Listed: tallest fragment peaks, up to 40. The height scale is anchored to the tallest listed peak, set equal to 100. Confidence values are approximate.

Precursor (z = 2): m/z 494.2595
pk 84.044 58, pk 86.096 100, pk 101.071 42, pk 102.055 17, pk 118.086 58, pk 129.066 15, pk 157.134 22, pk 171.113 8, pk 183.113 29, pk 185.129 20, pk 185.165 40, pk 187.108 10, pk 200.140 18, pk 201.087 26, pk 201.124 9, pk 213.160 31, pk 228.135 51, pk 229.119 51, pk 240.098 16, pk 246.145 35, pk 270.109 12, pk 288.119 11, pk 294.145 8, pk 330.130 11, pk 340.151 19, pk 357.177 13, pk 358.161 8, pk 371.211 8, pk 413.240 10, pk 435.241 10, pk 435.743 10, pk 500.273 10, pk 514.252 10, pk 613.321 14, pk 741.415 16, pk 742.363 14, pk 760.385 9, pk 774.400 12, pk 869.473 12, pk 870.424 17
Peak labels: y(1) = 118.086; y(2) = 246.145; y(8) = 760.385; b(2) = 228.135; b(3) = 357.177; b(9) = 870.424; y(2)-NH3 = 229.119; b(3)-NH3 = 340.151; a(2) = 200.140; internal-EA = 201.087; imm. E-H2O = 84.044; imm. L/I = 86.096; imm. Q = 101.071; imm. E = 102.055
Candidate: NLEAAAATQV [55%] or NLTGLNEQV [20%]
Different peptides fit this precursor.
Looks chimeric with: IVAESLQQV [z=2] - b(2) = 213.160; b(4) = 413.240; b(5) = 500.273; b(7) = 741.415; y(7) = 774.400; b(8) = 869.473

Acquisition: Source species: Homo sapiens. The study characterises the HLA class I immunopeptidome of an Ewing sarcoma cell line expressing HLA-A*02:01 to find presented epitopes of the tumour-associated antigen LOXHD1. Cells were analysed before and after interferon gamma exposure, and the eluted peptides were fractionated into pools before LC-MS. Recorded for this sample: run type: fraction series; strain: SK-N-MC expressing HLA-A*02:01; material: cells; health: Ewing sarcoma; treatment: interferon gamma; dose: 100 IU/mL; time: 24 h; extract: HLA class I peptides (bb7.2 immunoprecipitation); fraction: 6. Sample preparation did not include digestion with a protease. Measured on Orbitrap Fusion (HCD).